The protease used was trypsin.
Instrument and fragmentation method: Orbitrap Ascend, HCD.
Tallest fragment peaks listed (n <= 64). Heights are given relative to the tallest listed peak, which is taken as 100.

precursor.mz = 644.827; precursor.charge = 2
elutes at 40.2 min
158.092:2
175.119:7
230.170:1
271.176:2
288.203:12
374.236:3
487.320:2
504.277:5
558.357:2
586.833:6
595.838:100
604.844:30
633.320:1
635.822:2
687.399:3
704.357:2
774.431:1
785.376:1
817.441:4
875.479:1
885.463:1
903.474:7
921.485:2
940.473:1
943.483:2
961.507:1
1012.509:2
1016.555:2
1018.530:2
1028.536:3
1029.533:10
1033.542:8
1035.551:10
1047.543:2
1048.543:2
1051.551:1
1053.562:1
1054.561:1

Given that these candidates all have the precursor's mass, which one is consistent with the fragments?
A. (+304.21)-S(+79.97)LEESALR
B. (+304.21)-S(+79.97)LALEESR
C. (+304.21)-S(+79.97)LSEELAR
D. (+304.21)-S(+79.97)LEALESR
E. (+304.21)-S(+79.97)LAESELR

E
b and y ions matched: 4 for A, 4 for B, 3 for C, 5 for D and 7 for E.

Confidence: confident, 99%
Fragment ions: y1 = 175.119, y2 = 288.203, y4 = 504.277, y5 = 633.320, y6 = 704.357, y7 = 817.441, b4 = 785.376, y1-NH3 = 158.092, y2-NH3 = 271.176, b2-H3PO4 = 487.320, b3-H3PO4 = 558.357, b4-H3PO4 = 687.399, b5-H3PO4 = 774.431, b6-H3PO4 = 903.474, b7-H3PO4 = 1016.555, parent-H3PO4²⁺ = 595.838, parent-H2O²⁺ = 635.822